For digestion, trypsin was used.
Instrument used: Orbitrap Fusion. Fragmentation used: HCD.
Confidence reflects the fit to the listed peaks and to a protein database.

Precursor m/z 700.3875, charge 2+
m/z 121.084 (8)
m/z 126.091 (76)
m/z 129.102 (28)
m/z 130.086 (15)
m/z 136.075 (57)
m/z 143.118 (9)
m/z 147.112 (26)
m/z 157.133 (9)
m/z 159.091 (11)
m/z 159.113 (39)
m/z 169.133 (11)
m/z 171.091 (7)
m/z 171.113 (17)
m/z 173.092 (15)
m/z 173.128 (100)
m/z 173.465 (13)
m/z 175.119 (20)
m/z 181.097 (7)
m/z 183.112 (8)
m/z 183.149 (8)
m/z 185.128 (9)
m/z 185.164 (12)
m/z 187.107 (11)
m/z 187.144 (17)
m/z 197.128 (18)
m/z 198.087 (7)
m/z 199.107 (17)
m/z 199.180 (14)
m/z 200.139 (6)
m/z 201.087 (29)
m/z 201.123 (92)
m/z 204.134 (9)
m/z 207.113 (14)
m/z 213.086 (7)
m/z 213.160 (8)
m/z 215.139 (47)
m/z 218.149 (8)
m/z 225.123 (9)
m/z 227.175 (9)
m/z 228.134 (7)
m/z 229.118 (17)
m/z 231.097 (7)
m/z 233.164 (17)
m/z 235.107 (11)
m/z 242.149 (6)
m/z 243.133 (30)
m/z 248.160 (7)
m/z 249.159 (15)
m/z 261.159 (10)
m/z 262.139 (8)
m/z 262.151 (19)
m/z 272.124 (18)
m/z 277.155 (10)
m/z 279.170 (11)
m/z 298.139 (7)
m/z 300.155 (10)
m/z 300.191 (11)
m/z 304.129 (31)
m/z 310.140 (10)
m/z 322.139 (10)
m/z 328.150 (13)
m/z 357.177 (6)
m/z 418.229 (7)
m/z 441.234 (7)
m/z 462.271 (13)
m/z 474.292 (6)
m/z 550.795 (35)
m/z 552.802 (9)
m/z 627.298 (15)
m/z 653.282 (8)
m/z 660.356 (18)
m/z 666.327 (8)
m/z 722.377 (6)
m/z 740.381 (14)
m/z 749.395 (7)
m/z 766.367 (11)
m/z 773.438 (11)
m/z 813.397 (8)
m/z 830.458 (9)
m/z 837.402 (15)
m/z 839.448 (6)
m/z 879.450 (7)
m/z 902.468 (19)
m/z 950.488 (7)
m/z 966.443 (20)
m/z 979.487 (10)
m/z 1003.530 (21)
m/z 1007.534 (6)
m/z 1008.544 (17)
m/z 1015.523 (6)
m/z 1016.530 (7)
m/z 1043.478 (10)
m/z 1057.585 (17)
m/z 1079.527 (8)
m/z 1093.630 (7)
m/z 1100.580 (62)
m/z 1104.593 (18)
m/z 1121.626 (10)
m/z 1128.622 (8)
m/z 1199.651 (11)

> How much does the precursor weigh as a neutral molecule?
Multiplying (m/z − 1.00728) by 2 gives a neutral mass of 1398.760 Da.

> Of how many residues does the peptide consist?
Residue count: 13.

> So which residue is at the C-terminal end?
Lysine, i.e. K.

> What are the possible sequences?
#1 SIVPTELGEIVDK: secure

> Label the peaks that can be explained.
- y1-H2O, 129.102
- y1-NH3, 130.086
- y1, 147.112
- a2, 173.128
- b2-H2O, 183.112
- b2, 201.123
- y2, 262.139
- internal ELG, 300.155
- b3, 300.191
- internal PTE-H2O, 310.140
- internal PTE, 328.150
- internal PTEL, 441.234
- y4, 474.292
- y10++, 550.795
- internal PTELGE, 627.298
- y6, 660.356
- y7, 773.438
- y9, 1003.530
- y10, 1100.580
- y11, 1199.651
Probably co-isolated: ELLTEFGM[+15.9949]PFAK, charge 2, m/z 699.85; its peaks: y2 218.149, b2 243.133, y4 462.271, y6 666.327, y7 813.397, y9 1043.478